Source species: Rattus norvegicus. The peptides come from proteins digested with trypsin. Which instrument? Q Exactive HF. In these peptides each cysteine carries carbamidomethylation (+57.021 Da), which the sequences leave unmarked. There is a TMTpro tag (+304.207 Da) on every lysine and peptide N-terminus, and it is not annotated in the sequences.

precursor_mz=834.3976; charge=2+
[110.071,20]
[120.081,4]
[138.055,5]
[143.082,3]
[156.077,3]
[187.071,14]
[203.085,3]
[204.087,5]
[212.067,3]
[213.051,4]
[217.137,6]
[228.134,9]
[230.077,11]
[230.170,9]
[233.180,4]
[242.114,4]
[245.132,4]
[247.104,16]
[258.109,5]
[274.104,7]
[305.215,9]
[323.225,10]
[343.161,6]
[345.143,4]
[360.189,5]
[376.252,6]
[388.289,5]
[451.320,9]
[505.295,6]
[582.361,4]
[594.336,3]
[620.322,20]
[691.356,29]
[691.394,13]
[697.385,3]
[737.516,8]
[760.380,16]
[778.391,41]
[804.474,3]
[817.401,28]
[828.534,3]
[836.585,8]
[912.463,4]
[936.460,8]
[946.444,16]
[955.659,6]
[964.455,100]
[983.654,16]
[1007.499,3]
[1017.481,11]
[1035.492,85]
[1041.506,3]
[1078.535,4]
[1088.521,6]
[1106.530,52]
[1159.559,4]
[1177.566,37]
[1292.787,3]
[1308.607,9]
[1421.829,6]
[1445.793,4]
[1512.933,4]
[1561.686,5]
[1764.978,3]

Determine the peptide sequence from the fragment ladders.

The precursor sits at m/z 834.3976 with charge 2+, so the neutral mass is 1666.781 Da.

b series | from N-terminus | start H+ (1.007):
b1 376.252: +375.245 = A with the terminal +304.21
b2 505.295: +129.043 = E
b3 620.322: +115.027 = D
b4 691.356: +71.034 = A
b5 778.391: +87.035 = S
b 964.455: +186.064 = a gap that fits W, or A + D, or E + G (order open)
b 1035.492: +71.037 = A
b 1106.530: +71.038 = A
b 1177.566: +71.036 = A
b 1308.607: +131.041 = M
MH+ - H2O - last b ion: 341.17 = a stretch that the mass alone does not identify

Result: AEDAS[186.064 Da]AAAM[341.17 Da], incomplete where a mass is shown.

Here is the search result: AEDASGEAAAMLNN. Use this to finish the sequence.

GE weighs 186.064, for the gap of 186.064.
LNN weighs 341.170, for the gap of 341.17.
The whole peptide comes to 1666.779 Da, against 1666.781 measured.

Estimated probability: 99%
Assigned peaks: 247.104 y2; 360.189 y3; 376.252 b1; 505.295 b2; 620.322 b3; 691.356 b4; 778.391 b5; 964.455 b7; 1035.492 b8; 1106.530 b9; 1177.566 b10; 1308.607 b11; 230.077 y2-17; 343.161 y3-17; 760.380 b5-18; 817.401 b6-18; 946.444 b7-18; 1017.481 b8-18; 1088.521 b9-18; 1159.559 b10-18; 936.460 a7; 1007.499 a8; 1078.535 a9; 143.082 internal AA; 187.071 internal DA; 203.085 internal AM; 217.137 internal ML-28; 228.134 internal LN; 245.132 internal ML; 258.109 internal GEA; 274.104 internal DAS; 345.143 internal ASGE; 305.215 intact tag